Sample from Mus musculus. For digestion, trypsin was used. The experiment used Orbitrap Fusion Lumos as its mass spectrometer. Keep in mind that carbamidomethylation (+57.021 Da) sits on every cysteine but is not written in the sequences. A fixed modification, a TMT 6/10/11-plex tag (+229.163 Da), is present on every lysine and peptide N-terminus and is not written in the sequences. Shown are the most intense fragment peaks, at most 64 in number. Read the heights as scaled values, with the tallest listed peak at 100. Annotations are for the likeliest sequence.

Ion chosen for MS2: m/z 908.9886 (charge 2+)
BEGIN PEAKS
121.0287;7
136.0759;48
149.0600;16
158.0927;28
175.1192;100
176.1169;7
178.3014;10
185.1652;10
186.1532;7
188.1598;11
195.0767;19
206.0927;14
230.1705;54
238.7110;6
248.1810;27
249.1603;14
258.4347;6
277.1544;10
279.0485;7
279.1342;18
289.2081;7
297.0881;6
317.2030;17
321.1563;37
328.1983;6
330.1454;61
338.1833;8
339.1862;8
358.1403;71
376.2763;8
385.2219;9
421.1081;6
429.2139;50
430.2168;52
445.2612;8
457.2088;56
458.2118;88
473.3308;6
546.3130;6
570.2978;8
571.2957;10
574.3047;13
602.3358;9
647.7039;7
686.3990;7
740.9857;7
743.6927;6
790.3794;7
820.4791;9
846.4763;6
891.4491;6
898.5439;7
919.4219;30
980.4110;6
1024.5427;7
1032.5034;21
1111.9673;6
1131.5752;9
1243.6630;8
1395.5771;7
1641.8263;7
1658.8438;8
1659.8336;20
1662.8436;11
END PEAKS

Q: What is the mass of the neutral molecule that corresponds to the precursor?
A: Taking the proton mass 1.00728 off the m/z and then multiplying by 2 gives 1815.963 Da.

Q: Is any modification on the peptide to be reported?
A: None to report.

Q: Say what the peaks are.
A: 175.1192 = y1 | 686.3990 = y8 | 898.5439 = y10 | 1243.6630 = y13 | 317.2030 = b1 | 445.2612 = b2 | 574.3047 = b3 | 790.3794 = b5 | 919.4219 = b6 | 1032.5034 = b7 | 1131.5752 = b8 | 158.0927 = y1-NH3 | 328.1983 = y3-NH3 | 385.2219 = y4-NH3 | 570.2978 = y7-NH3 | 289.2081 = a1 | 546.3130 = a3 | 230.1705 = whole tag

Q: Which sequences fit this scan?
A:
  SQESEELVVAGGGGLR - 0.99

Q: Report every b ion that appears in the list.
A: b1, b2, b3, b5, b6, b7 and b8.

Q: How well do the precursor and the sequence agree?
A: The error is +5.3 ppm, given a calculated m/z of 908.9837.

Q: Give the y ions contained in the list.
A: y1, y8, y10 and y13.

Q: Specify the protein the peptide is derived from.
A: Protein piccolo (Pclo, Q9QYX7), residues 1585 to 1600.